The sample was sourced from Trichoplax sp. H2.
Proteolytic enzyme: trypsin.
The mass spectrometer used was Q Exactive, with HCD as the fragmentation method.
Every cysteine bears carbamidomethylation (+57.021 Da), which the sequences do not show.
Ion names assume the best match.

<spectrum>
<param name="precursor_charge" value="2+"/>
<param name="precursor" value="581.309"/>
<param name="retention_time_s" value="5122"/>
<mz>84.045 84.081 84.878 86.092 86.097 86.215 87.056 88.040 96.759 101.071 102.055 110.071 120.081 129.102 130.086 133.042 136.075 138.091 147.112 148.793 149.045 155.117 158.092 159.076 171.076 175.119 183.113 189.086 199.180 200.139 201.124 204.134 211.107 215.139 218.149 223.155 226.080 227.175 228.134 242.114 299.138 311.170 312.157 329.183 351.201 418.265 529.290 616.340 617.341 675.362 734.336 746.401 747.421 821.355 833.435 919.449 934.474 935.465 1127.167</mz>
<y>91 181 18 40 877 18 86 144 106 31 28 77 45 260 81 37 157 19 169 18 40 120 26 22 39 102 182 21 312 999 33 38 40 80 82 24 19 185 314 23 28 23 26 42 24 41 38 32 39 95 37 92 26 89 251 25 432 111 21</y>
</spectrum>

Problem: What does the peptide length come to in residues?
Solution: 11 residues in total.

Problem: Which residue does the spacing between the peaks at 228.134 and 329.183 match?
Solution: Observed difference: 101.049. Matching residue: threonine (T). Residue mass: 101.048.

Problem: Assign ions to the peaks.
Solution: 84.05: immonium E-H2O; 84.08: immonium K-NH3; 86.10: immonium L/I; 87.06: a1; 101.07: immonium Q; 102.06: immonium E; 129.10: y1-H2O; 130.09: y1-NH3; 147.11: y1; 159.08: int. SA; 171.08: int. TS-H2O; 189.09: int. TS; 200.14: a2; 201.12: y2-NH3; 211.11: b2-NH3; 215.14: int. LT; 218.15: y2; 228.13: b2; 311.17: b3-H2O; 312.16: b3-NH3; 329.18: b3; 418.27: y4; 675.36: y6; 746.40: y7; 833.44: y8; 934.47: y9

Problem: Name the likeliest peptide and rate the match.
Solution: NLTSAEQSLAK
How sure: 99%
Could also be: n/a

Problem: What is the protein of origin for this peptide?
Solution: Prefoldin subunit 3 (TRIADDRAFT_25500, B3RXM5, Trichoplax adhaerens), residues 140 to 150.

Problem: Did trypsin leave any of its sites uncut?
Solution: Zero missed sites.

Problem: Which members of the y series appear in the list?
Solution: y1, y2, y4, y6, y7, y8 and y9.

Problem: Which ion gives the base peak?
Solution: The peak at m/z 200.139 is the ion a2, which here means the first 2 residues (NL), charge 1+, minus CO.